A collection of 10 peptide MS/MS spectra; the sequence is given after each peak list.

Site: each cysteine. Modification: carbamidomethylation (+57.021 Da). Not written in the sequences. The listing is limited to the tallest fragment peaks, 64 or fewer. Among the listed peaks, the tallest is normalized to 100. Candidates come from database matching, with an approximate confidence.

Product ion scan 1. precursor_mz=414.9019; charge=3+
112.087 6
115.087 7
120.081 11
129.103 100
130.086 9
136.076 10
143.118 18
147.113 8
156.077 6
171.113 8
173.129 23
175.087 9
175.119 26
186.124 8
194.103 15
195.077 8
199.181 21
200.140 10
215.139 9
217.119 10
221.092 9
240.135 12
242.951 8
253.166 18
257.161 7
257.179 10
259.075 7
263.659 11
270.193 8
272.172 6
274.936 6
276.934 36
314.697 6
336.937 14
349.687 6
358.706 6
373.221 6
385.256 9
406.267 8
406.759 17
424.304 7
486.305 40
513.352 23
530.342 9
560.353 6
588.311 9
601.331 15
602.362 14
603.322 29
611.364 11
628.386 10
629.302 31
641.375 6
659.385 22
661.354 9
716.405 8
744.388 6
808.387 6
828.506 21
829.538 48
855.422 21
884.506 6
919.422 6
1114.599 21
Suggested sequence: KTRNAADIRPT - highly likely, 90%
Mods: none | Backbone bonds with an ion: 5 of 10 | From protein: Small-subunit processome Utp12 domain-containing protein (CELE_T10B5.3, O76407) | Observed mass: 1241.684 Da | Specificity: one end was not made by the enzyme | Residues whose order the peaks leave open: T2-A6, P10-T11
Fragment annotation:
mz,ion
486.305,y4
1114.599,y10
601.331,y5
217.119,y2
112.087,Imm-R-NH3
373.221,y3

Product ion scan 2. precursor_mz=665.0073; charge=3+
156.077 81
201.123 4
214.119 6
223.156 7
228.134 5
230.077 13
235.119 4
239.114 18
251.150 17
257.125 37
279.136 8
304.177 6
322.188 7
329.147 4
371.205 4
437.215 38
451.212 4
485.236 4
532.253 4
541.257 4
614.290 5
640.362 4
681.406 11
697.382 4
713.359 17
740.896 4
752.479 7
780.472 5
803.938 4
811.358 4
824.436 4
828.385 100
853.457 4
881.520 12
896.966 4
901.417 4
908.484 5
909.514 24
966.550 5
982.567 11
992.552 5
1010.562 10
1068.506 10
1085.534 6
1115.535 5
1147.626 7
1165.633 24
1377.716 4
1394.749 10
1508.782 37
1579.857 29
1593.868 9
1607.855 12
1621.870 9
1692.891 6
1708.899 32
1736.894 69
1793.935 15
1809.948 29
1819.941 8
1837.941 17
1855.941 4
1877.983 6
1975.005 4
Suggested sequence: DNVERVDTRPVINVETH - almost certain, 99%
Mods: none | Backbone bonds with an ion: 12 of 16 | From protein: Na(+)/H(+) exchange regulatory cofactor-like protein nrfl-1 (nrfl-1, G5EDM4) | Observed mass: 1992.000 Da | Specificity: one end was not made by the enzyme | Residues whose order the peaks leave open: E4-R5, T8-R9, P10-I12
Fragment annotation:
mz,ion
828.385,b7
156.077,y1
1736.894,b15
257.125,y2
1508.782,b13
1708.899,a15
1809.948,a16
1579.857,a14
1165.633,y10
239.114,y2-H2O
713.359,b6
1837.941,b16
230.077,b2
1607.855,b14
1068.506,b9-NH3
1394.749,b12
1819.941,b16-H2O
1147.626,y10-H2O
1877.983,y16
1085.534,b9
214.119,internal NV
614.290,b5
908.484,y8
228.134,internal IN
1377.716,b12-NH3
811.358,b7-NH3
329.147,b3
371.205,internal RVD
485.236,y4

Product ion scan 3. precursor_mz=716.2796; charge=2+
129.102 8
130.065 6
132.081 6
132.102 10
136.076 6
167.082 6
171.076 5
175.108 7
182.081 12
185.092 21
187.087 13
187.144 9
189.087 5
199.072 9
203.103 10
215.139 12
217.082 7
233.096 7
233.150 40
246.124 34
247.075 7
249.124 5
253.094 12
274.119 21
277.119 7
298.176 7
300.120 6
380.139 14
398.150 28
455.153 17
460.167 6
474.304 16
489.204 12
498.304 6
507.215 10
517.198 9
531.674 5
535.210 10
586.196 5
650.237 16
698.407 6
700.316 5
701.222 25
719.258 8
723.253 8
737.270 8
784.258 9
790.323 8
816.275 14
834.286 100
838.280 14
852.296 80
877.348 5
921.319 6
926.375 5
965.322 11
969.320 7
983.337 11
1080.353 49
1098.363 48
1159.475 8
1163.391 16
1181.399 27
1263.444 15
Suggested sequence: EMHHDSDMDTTL - almost certain, 99%
Mods: none | Backbone bonds with an ion: 9 of 11 | From protein: T-complex protein 1 subunit zeta (cct-6, P46550) | Observed mass: 1430.545 Da | Specificity: one end was not made by the enzyme | Residues whose order the peaks leave open: E1-H3
Fragment annotation:
mz,ion
834.286,b7-H2O
852.296,b7
1080.353,b9-H2O
1098.363,b9
233.150,y2
398.150,b3
1181.399,b10-H2O
185.092,internal TT-H2O
455.153,internal HDSD
650.237,b5
380.139,b3-H2O
253.094,internal HD
215.139,y2-H2O
983.337,b8
965.322,b8-H2O
535.210,b4
132.102,y1
507.215,a4
203.103,internal TT
199.072,internal DT-H2O
517.198,b4-H2O
719.258,b6-H2O
737.270,b6
217.082,internal DT
247.075,internal DM
175.108,internal TT-CO
233.096,a2
189.087,internal DT-CO

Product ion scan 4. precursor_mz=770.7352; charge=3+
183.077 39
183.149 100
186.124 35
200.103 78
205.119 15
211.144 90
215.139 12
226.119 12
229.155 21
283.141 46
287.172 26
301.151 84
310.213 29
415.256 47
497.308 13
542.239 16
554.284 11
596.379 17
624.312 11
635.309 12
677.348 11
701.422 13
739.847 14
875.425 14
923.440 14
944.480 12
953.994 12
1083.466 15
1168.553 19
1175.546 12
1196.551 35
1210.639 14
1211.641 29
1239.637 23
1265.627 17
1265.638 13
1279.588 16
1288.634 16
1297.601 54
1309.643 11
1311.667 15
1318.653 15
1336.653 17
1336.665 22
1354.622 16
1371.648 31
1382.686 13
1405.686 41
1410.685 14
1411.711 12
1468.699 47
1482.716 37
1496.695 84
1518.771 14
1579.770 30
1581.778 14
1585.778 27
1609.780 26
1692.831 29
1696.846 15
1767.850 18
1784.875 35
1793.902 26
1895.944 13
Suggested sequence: AQTIGHLDRDASACITGKPIVS - almost certain, 99%
Mods: only the fixed ones | Backbone bonds with an ion: 10 of 21 | From protein: Glutamate dehydrogenase (gdh-1, Q23621) | Observed mass: 2309.184 Da | Specificity: one end was not made by the enzyme | Residues whose order the peaks leave open: A1-Q2, I4-D10, A11-S12, T16-G17, P19-I20, V21-S22
Fragment annotation:
mz,ion
301.151,b3
1496.695,b14
200.103,b2
415.256,y4
1468.699,a14
283.141,b3-H2O
183.077,b2-NH3
310.213,internal PIV
1692.831,b16-H2O
1609.780,b15
287.172,internal TGK
1336.665,b13
1767.850,b17
1265.627,b12
205.119,y2
875.425,b17-H2O^2
1581.778,a15
739.847,b14-H2O^2
1895.944,b18
701.422,y7
554.284,b10^2
624.312,b12-H2O^2

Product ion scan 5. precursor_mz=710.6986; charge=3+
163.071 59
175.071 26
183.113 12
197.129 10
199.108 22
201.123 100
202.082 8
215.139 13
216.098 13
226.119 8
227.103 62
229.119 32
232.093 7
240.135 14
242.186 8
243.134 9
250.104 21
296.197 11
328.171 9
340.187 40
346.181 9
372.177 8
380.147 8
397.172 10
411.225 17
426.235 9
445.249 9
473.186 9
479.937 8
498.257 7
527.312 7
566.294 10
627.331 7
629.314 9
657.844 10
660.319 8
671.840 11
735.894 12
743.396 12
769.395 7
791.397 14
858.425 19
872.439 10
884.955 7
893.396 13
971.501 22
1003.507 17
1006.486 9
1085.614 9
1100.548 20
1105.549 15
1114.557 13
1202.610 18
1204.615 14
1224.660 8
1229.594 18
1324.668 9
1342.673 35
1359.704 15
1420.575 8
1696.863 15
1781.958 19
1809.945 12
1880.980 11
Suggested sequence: DLEDKKEIEELKPEIASSG - almost certain, 99%
Mods: none | Backbone bonds with an ion: 12 of 18 | From protein: Small ribosomal subunit protein RACK1 (rack-1, Q21215) | Observed mass: 2129.074 Da | Specificity: one end was not made by the enzyme | Residues whose order the peaks leave open: D1-L2, E3-D4, K5-E7, P13-E14, S18-G19
Fragment annotation:
mz,ion
201.123,a2
227.103,internal PE
163.071,y2
340.187,internal PEI
1342.673,b11
229.119,b2
175.071,internal SS
199.108,internal PE-CO
971.501,b8
250.104,y3
1100.548,b9
1781.958,a15
858.425,b7
1229.594,b10
411.225,internal PEIA
1696.863,b14
215.139,internal LE-CO
735.894,b12^2
1809.945,b15
1880.980,b16
671.840,b11^2
243.134,internal LE
1324.668,b11-H2O
473.186,b4
660.319,y7
372.177,internal EIE
242.186,internal LK
232.093,y3-H2O
498.257,internal PEIAS

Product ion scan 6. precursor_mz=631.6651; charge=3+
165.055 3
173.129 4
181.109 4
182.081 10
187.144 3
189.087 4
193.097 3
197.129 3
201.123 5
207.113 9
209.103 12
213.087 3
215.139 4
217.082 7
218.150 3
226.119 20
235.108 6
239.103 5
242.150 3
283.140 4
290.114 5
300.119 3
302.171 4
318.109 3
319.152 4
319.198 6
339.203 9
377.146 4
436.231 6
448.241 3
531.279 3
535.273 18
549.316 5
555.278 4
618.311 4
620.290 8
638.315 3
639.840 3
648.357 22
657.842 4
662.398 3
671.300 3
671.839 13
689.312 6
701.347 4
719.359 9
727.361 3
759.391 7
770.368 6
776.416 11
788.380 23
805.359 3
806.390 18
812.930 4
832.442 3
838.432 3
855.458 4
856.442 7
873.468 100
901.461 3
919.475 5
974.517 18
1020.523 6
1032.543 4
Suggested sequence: TSKSSEVSITPQISETAK - almost certain, 99%
Mods: none | Backbone bonds with an ion: 12 of 17 | From protein: Synaptonemal complex protein 4 (syp-4, Q9N5K3) | Observed mass: 1891.973 Da | Specificity: one end was not made by the enzyme | Residues whose order the peaks leave open: T1-S2, K3-E6, A17-K18
Fragment annotation:
mz,ion
873.468,y8
788.380,b8-H2O
648.357,y6
226.119,internal PQ
806.390,b8
974.517,y9
535.273,y5
776.416,y7
339.203,internal PQI
719.359,b7
620.290,b6
759.391,y7-NH3
217.082,internal SE
856.442,y8-NH3
319.198,y3
1020.523,b10
201.123,y2-NH3
919.475,b9
555.278,internal PQISE
302.171,y3-NH3
215.139,internal IT
701.347,b7-H2O
855.458,y8-H2O
189.087,b2
218.150,y2
901.461,b9-H2O
242.150,internal QI
448.241,y4
187.144,internal IT-CO
197.129,internal IT-H2O
838.432,b16^2

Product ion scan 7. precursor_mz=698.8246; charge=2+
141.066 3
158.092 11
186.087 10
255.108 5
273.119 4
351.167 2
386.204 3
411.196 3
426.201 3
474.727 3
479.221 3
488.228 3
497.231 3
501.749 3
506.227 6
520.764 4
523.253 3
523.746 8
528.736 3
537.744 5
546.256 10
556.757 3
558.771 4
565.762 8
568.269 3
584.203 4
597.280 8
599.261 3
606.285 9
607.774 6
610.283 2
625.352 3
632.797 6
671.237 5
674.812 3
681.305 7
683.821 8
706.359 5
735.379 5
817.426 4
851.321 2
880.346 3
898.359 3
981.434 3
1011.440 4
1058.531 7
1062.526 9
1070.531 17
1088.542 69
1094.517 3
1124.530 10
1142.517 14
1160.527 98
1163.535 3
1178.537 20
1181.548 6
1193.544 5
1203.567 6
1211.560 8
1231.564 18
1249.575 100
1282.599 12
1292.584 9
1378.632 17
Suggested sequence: NASLIQVSPPDAF, carrying a calcium ion in place of two protons (+37.947 Da) at an undetermined site - highly likely, 90%
From protein: Acetyl-CoA hydrolase (acer-1, Q18599) | Observed mass: 1395.635 Da
Fragment annotation:
mz,ion
1160.527,b11
1231.564,b12
1142.517,b11-H2O
1282.599,y12
158.092,a2
186.087,b2
1124.530,y10
1211.560,y11
1203.567,a12
1193.544,y11-H2O
671.237,y6
255.108,b3-H2O
584.203,y5
273.119,b3
1011.440,y9
386.204,b4
898.359,y8
880.346,y8-H2O

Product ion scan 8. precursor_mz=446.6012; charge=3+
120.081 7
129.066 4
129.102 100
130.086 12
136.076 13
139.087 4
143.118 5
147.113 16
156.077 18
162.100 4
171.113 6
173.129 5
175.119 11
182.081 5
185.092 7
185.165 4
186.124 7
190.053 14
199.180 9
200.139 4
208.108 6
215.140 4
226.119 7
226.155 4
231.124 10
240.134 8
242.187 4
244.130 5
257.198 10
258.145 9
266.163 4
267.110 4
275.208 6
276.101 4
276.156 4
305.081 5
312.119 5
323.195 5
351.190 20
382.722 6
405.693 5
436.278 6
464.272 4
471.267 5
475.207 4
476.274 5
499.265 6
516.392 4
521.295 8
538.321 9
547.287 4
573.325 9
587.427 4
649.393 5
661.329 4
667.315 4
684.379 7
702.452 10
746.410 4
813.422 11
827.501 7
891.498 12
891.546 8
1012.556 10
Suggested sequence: LLVAKEGKSQHK - highly likely, 90%
Mods: none | Backbone bonds with an ion: 6 of 11 | Observed mass: 1336.782 Da | Specificity: one end was not made by the enzyme | Residues whose order the peaks leave open: L1-V3, G7-K8, S9-H11
Fragment annotation:
mz,ion
129.102,y1-H2O
147.113,y1
130.086,y1-NH3
813.422,y7
1012.556,y9
199.180,a2
684.379,y6
499.265,y4
471.267,y8^2
266.163,y2-H2O

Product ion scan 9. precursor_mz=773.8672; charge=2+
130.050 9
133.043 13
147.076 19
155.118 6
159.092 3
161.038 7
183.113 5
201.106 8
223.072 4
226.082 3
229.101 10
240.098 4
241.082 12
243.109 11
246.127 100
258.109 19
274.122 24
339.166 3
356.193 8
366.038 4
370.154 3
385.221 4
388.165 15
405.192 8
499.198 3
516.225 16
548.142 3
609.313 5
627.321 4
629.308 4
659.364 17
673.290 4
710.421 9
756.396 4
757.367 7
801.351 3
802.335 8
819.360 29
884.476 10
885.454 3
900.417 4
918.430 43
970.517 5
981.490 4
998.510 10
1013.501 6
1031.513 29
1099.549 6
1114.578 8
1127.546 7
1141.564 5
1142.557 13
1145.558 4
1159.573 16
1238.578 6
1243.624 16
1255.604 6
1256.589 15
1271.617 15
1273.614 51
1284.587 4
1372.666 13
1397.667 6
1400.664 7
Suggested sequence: CINQIVRNGSEEQ - almost certain, 99%
Mods: only the fixed ones | Backbone bonds with an ion: 8 of 12 | From protein: Isovaleryl-CoA dehydrogenase, mitochondrial (ivd-1, G5EEH6) | Observed mass: 1545.720 Da | Specificity: one end was not made by the enzyme | Residues whose order the peaks leave open: C1-I2, N8-E11
Fragment annotation:
mz,ion
246.127,a2
1273.614,y11
918.430,y8
1031.513,y9
819.360,y7
274.122,b2
147.076,y1
258.109,y2-H2O
1159.573,y10
1243.624,a11
516.225,b4
1256.589,y11-NH3
1271.617,b11
388.165,b3
133.043,a1
1372.666,a12
243.109,internal NQ
884.476,b7
130.050,y1-NH3
802.335,y7-NH3
356.193,internal INQ
1400.664,b12
1013.501,y9-H2O
1255.604,y11-H2O
1141.564,y10-H2O
900.417,y8-H2O
629.308,b5
981.490,b8-NH3
370.154,b3-H2O
499.198,b4-NH3
801.351,y7-H2O

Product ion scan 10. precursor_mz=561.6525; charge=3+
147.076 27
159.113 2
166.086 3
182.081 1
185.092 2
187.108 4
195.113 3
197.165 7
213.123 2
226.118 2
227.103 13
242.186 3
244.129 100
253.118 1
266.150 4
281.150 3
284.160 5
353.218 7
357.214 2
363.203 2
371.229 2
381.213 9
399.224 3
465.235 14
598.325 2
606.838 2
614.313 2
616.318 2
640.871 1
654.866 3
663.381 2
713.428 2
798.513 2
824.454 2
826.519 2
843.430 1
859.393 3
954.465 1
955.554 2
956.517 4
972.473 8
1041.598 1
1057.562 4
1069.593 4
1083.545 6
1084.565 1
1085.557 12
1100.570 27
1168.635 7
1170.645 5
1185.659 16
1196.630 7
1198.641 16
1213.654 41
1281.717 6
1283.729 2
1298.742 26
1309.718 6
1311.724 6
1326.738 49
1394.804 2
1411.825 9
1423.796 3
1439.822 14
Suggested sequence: KIENEKSRDIIIPQ - highly likely, 90%
Mods: none | Backbone bonds with an ion: 8 of 13 | Observed mass: 1681.936 Da | Residues whose order the peaks leave open: K1-I2, N4-E5, K6-D9
Fragment annotation:
mz,ion
244.129,y2
1326.738,b11
1213.654,b10
1100.570,b9
147.076,y1
1298.742,a11
1185.659,a10
1439.822,b12
227.103,y2-NH3
1411.825,a12
353.218,b3-H2O
1196.630,b10-NH3
1083.545,b9-NH3
1309.718,b11-NH3
242.186,b2
654.866,b11-H2O^2
598.325,b10-H2O^2
226.118,y2-H2O
371.229,b3
357.214,y3
614.313,b5

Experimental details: This one is from Caenorhabditis elegans. The peptides result from digestion with chymotrypsin.